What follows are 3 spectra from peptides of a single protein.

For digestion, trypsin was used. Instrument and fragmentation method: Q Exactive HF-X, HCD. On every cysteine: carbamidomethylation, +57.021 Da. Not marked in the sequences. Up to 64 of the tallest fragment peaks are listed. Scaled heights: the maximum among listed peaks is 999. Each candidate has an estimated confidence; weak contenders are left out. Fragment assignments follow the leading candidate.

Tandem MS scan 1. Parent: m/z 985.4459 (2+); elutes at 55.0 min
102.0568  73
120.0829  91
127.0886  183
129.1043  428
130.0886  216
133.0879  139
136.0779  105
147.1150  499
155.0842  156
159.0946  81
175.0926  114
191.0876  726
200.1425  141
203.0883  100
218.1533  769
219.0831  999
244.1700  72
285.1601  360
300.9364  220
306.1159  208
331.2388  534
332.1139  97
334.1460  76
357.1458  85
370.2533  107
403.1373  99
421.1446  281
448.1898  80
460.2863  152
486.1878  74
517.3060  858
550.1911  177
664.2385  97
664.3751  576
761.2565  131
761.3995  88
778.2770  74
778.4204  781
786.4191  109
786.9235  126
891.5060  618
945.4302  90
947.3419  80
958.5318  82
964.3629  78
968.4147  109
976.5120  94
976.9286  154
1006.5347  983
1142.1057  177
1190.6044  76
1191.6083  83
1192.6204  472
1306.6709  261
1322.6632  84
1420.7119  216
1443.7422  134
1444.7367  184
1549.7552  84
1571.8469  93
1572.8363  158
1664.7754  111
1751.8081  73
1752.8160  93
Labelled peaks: y1 +K at 147.1150, y2 +A at 218.1533, y3 +I at 331.2388, y4 +E at 460.2863, y5 +G at 517.3060, y6 +F at 664.3751, y7 +N at 778.4204, y8 +L at 891.5060, y9 +D at 1006.5347, y10 +W at 1192.6204, y11 +N at 1306.6709, y12 +N at 1420.7119, y13 +E at 1549.7552, y14 +D at 1664.7754, y15 +S at 1751.8081, b2 +M[Oxidation]A at 219.0831, b3 +S at 306.1159, b4 +D at 421.1446, b5 +E at 550.1911, b6 +N at 664.2385, b7 +N at 778.2770, b8 +W at 964.3629, y1-H2O at 129.1043, y1-NH3 at 130.0886, y2-H2O at 200.1425, y7-NH3 at 761.3995, b2-CH4SO at 155.0842, b4-CH4SO at 357.1458, b4-H2O at 403.1373, b5-CH4SO at 486.1878, b7-NH3 at 761.2565, b8-NH3 at 947.3419, a2 at 191.0876, precursor-NH3^2 at 976.9286, SDE internal at 332.1139, FGE internal at 334.1460, NFGE internal at 448.1898, immonium E at 102.0568, immonium F at 120.0829, immonium W at 159.0946, y15+i at 1752.8160
Suggested sequence: M[Oxidation]ASDENNWDLNFGEIAK
Match probability: 0.99

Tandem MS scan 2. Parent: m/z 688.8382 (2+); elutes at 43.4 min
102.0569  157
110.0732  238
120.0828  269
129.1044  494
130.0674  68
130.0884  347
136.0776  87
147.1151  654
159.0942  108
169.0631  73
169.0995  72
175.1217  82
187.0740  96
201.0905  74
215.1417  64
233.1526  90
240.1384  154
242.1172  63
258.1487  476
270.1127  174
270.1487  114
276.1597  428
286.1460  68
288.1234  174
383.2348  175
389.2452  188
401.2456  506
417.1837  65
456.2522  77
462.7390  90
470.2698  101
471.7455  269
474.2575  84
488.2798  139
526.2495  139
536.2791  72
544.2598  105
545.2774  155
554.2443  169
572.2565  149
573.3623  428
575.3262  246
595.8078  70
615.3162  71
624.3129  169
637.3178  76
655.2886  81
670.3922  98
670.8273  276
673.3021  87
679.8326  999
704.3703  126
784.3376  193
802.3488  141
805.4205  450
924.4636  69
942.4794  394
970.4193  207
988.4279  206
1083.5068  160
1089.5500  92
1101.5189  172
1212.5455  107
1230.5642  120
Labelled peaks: y1 +K at 147.1151, y2 +E at 276.1597, y3 +L at 389.2452, y4 +W at 575.3262, y5 +E at 704.3703, y6 +T at 805.4205, y7 +H at 942.4794, y7^2 at 471.7455, y8 +F at 1089.5500, y8^2 at 545.2774, y9^2 +T at 595.8078, y10^2 +G at 624.3129, b2 +EG at 187.0740, b3 +T at 288.1234, b5 +FH at 572.2565, b6 +T at 673.3021, b7 +E at 802.3488, b8 +W at 988.4279, b9 +L at 1101.5189, b10 +E at 1230.5642, y1-H2O at 129.1044, y1-NH3 at 130.0884, y2-H2O at 258.1487, y7-H2O at 924.4636, y7-H2O^2 at 462.7390, y8-H2O^2 at 536.2791, y10-H2O^2 at 615.3162, b2-H2O at 169.0631, b3-H2O at 270.1127, b4-H2O at 417.1837, b5-H2O at 554.2443, b6-H2O at 655.2886, b7-H2O at 784.3376, b8-H2O at 970.4193, b9-H2O at 1083.5068, b10-H2O at 1212.5455, a1 at 102.0569, a5 at 544.2598, precursor-H2O^2 at 679.8326, immonium H at 110.0732, immonium F at 120.0828, immonium W at 159.0942
Suggested sequence: EGTFHTEWLEK
Match probability: 0.99

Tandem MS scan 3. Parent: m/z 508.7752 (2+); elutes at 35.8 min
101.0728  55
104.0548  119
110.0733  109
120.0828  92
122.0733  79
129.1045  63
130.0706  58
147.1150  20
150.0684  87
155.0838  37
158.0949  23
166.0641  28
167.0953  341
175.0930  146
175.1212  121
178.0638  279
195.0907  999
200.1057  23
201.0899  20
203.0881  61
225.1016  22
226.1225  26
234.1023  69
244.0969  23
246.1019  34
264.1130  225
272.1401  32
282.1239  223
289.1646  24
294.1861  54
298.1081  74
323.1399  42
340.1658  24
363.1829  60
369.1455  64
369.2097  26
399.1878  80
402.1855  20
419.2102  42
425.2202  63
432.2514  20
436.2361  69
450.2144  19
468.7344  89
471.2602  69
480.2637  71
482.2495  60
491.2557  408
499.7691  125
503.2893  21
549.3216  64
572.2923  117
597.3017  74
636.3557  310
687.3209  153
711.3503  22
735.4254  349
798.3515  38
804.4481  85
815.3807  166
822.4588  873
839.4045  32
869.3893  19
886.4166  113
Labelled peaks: y1 +R at 175.1212, y2 +N at 289.1646, y3 +F at 436.2361, y4 +I at 549.3216, y5 +S at 636.3557, y6 +V at 735.4254, y7 +S at 822.4588, y8^2 +H at 480.2637, b2 +GH at 195.0907, b3 +S at 282.1239, y1-NH3 at 158.0949, y2-NH3 at 272.1401, y3-NH3 at 419.2102, y7-H2O at 804.4481, y8-H2O^2 at 471.2602, b3-H2O at 264.1130, b4-H2O at 363.1829, b5-H2O at 450.2144, a2 at 167.0953, precursor-H2O^2 at 499.7691, HS internal at 225.1016, immonium H at 110.0733, immonium F at 120.0828
Suggested sequence: GHSVSIFNR
Match probability: 0.99
Looks chimeric with: MAQDFSYR, charge 2, m/z 509.24; its peaks: b2 at 203.0881, y3 at 425.2202, y4 at 572.2923, y5 at 687.3209, y6 at 815.3807, y7 at 886.4166

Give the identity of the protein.
6-phosphogluconate dehydrogenase, decarboxylating (gndA, A0A1D2LDY5, Brochothrix thermosphacta).

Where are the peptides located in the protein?
GHSVSIFNR (26-34), MASDENNWDLNFGEIAK (344-360), EGTFHTEWLEK (461-471).

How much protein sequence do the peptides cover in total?
Out of 471 residues, 37; that is 8%.